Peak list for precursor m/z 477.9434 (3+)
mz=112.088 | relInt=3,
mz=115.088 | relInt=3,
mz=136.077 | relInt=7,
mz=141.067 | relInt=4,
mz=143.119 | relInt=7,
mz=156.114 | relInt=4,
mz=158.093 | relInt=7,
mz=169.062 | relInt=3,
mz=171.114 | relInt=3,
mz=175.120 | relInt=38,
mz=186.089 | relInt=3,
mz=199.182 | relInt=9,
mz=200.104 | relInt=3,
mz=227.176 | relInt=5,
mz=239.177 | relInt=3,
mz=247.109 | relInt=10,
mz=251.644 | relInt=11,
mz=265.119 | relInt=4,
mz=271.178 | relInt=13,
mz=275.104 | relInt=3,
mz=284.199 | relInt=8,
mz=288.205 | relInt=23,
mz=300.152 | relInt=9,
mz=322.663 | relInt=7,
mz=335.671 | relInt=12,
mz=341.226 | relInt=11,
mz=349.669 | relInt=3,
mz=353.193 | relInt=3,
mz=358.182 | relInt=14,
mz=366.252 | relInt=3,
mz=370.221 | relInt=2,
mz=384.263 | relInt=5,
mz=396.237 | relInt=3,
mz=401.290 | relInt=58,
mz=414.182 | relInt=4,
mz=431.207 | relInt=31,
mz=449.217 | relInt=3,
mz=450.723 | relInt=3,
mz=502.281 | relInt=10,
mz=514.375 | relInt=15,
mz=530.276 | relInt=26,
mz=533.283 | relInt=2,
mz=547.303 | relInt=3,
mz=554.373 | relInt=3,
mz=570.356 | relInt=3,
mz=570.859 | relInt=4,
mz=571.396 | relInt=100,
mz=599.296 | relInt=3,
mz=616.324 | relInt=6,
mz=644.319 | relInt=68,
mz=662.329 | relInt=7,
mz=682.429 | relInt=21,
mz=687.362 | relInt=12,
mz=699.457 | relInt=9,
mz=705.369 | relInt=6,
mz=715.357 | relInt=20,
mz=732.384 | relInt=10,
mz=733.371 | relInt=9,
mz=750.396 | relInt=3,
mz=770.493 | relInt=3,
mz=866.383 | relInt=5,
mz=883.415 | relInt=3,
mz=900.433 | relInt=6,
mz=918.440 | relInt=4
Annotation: y1 +R at 175.120, y2 +I at 288.205, y3 +L at 401.290, y4 +L at 514.375, y5 +G at 571.396, y6 +Q at 699.457, y7 +A at 770.493, y10(2+) +RVN at 570.356, b3 +EYR at 449.217, b5 +VN at 662.329, b6 +A at 733.371, b8 +QG at 918.440, y1-NH3 at 158.093, y2-NH3 at 271.178, y3-NH3 at 384.263, y5-NH3 at 554.373, y6-NH3 at 682.429, b2-H2O at 275.104, b3-H2O at 431.207, b4-H2O at 530.276, b5-H2O at 644.319, b5-H2O(2+) at 322.663, b6-H2O at 715.357, b6-H2O(2+) at 358.182, b8-H2O at 900.433, b8-H2O(2+) at 450.723, a2 at 265.119, a6 at 705.369, internal-GL-CO at 143.119, internal-GL at 171.114, internal-NA at 186.089, internal-LL-CO at 199.182, internal-AQ at 200.104, internal-LL at 227.176, internal-GLL at 284.199, internal-RVN at 370.221, internal-YRVN at 533.283, R-NH3 immonium at 112.088, Y immonium at 136.077, y10(2+) M+1 at 570.859
Peptide: EYRVNAQGLLIR
Estimated probability: 0.99
Mods: none | Formula: C63H106N20O18 | Calculated mass: 1430.7994 Da | Precursor error: +6.3 ppm | Explained intensity: 80% | Backbone bonds with an ion: 9 of 11 | Taxon: Homo sapiens | Neutral mass: 1430.808 Da

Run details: Organism of origin: Homo sapiens. The protease here was trypsin. Peptides were fragmented with HCD.